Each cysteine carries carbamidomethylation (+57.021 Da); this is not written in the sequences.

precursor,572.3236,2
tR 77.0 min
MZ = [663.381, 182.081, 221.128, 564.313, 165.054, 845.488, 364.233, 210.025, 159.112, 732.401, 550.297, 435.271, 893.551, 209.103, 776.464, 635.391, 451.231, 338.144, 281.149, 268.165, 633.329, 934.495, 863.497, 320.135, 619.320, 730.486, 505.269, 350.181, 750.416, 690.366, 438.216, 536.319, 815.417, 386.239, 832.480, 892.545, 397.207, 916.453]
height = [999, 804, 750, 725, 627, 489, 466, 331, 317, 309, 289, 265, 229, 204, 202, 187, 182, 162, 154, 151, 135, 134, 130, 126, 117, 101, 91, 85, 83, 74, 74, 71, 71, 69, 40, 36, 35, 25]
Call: ILHAEVISVY
Conf.: high
Also possible: none found
Modifications: none; Formula: C54H86N12O15; Matched intensity: 53%; Cleavages seen: 7 of 9; Taxon: Salmo salar; Measured neutral mass: 1142.633 Da; Specificity: one end was not made by the enzyme
Peak assignments: y1+ 182.081; int HA 209.103; y2+ 281.149; int HAE-H2O 320.135; int HAE 338.144; b3+ 364.233; b4+ 435.271; int LHAE 451.231; a5+ 536.319; b5+ 564.313; b6+ 663.381; b7+ 776.464; b8-H2O+ 845.488; b8+ 863.497

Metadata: Organism(s): Salmo salar. The peptides come from proteins digested with trypsin. Mass spectrometer: Q Exactive.